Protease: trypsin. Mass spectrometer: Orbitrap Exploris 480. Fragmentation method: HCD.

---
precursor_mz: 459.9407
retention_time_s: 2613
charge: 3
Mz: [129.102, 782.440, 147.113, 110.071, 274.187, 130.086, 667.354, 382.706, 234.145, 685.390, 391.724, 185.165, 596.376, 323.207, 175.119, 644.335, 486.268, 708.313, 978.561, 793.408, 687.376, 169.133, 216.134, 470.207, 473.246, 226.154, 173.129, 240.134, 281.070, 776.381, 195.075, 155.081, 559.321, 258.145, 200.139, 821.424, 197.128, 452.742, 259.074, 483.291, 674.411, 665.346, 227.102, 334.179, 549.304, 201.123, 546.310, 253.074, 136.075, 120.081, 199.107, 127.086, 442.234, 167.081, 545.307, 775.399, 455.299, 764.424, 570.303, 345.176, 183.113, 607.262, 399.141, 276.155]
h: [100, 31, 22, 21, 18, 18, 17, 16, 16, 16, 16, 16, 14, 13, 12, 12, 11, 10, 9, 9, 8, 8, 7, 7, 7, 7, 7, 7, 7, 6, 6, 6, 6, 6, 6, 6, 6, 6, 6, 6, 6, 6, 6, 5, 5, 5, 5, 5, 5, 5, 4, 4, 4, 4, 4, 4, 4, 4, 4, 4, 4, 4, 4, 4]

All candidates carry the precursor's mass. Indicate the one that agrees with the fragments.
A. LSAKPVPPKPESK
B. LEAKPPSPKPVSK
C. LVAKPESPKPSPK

Choose A, LSAKPVPPKPESK.

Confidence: near certain
Annotation: [(129.10, "y1-H2O"), (130.09, "y1-NH3"), (147.11, "y1"), (173.13, "a2"), (183.11, "b2-H2O"), (201.12, "b2"), (216.13, "y2-H2O"), (234.15, "y2"), (323.21, "internal PPK"), (345.18, "y3-H2O"), (391.72, "y7(2+)"), (442.23, "y4-H2O"), (549.30, "internal PPKPE"), (596.38, "b6"), (685.39, "y6"), (764.42, "y7-H2O"), (782.44, "y7"), (978.56, "y9")]